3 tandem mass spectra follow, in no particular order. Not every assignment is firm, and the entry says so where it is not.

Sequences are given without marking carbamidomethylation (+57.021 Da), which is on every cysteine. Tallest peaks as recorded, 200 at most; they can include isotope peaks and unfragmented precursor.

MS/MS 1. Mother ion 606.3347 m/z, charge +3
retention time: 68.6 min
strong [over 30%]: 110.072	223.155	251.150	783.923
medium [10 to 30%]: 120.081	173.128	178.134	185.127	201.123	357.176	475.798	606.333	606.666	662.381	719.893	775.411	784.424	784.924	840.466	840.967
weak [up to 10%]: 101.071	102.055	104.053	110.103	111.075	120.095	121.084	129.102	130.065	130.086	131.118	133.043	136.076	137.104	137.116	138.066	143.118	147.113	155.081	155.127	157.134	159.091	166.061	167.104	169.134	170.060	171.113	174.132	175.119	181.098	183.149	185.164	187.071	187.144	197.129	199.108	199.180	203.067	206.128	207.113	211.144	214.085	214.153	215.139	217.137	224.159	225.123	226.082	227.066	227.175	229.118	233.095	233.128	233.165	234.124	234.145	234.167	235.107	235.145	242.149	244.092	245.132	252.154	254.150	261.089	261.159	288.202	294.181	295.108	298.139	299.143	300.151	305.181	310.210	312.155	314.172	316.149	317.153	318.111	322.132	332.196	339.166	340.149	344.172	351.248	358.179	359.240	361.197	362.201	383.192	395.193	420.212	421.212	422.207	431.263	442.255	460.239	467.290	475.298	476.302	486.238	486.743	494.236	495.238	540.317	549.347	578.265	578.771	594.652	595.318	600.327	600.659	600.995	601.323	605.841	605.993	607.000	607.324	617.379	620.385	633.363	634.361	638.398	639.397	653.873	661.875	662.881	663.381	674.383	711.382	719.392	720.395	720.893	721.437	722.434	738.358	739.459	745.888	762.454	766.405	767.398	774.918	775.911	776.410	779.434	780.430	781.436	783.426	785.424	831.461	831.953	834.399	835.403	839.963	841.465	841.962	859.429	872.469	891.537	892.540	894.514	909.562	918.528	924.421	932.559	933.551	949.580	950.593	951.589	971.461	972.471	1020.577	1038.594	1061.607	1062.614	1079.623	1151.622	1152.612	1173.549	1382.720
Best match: unknown
Precursor neutral mass: 1815.982 Da

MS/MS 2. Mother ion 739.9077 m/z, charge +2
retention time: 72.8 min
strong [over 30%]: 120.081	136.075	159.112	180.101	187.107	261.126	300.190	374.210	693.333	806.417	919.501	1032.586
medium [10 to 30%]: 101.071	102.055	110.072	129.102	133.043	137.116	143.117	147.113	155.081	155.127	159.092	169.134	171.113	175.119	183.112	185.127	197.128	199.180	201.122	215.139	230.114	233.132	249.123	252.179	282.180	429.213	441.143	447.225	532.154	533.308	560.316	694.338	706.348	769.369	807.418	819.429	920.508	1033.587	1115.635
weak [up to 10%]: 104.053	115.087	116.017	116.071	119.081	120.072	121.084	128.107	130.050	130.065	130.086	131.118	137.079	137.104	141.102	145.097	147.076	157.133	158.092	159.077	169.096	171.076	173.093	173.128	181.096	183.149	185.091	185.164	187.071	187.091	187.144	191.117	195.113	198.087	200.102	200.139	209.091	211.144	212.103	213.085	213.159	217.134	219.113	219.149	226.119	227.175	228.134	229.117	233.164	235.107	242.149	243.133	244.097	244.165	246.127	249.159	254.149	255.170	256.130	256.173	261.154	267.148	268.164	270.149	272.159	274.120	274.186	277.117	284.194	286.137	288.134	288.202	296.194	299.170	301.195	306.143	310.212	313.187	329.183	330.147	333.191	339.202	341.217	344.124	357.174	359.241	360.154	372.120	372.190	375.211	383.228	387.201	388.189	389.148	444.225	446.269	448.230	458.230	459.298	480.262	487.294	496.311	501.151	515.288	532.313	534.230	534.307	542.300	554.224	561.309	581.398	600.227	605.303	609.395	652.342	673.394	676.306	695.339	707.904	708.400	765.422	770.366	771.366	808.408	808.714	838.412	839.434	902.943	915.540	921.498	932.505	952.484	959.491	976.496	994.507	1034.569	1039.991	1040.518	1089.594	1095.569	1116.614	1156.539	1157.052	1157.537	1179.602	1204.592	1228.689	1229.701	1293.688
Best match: no confident match
Precursor neutral mass: 1477.801 Da

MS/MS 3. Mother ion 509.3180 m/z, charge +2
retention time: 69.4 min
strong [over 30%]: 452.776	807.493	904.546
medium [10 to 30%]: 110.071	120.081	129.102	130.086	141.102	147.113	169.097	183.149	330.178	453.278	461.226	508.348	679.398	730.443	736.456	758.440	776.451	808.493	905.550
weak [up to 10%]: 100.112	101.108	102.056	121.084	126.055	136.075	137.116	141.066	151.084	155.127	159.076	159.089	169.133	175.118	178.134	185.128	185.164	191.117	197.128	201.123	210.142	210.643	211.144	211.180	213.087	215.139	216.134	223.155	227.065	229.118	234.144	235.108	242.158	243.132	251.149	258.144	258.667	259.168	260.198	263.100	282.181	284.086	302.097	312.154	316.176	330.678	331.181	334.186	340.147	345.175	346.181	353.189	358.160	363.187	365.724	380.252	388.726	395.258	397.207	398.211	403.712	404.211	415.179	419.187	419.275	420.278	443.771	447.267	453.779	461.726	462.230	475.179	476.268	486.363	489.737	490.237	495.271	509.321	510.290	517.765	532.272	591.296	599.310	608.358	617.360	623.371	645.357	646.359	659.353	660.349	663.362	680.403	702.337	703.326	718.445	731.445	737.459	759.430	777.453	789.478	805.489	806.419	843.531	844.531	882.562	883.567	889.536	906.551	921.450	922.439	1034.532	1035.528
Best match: IPALDLLIK plus a sodium ion in place of a proton (+21.982 Da), site not determined
Estimated confidence: 0.90
Precursor neutral mass: 1016.621 Da
Identified fragments:
147.11	y1
260.20	y2
486.36	y4
623.37	y5
736.46	y6
807.49	y7
904.55	y8
452.78	y8++
211.14	b2
282.18	b3
532.27	b5
645.36	b6
758.44	b7
129.10	y1-H2O
130.09	y1-NH3
718.45	y6-H2O
789.48	y7-H2O
443.77	y8-H2O++
183.15	a2
617.36	a6
730.44	a7
509.32	precursor++
141.10	int PA-CO
169.10	int PA
185.13	int AL
419.19	int PALD[+21.9819]
101.11	immonium K
453.28	y8++ iso1
453.78	y8++ iso2
646.36	b6 iso1
731.45	a7 iso1
737.46	y6 iso1
808.49	y7 iso1
905.55	y8 iso1
906.55	y8 iso2

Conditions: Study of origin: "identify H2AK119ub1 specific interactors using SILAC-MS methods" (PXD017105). Sample species: Homo sapiens. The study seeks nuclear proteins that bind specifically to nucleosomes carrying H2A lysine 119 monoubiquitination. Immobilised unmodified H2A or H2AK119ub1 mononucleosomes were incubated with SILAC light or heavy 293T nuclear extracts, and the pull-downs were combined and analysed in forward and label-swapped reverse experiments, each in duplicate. Sample details: strain: HEK293T; material: nuclear extract pull-down; extract: mononucleosome pull-down, in-gel digest; bait: H2AK119ub1 mononucleosome and unmodified H2A mononucleosome mixed. The peptides result from digestion with trypsin. Acquisition details: instrument Q Exactive, fragmentation HCD.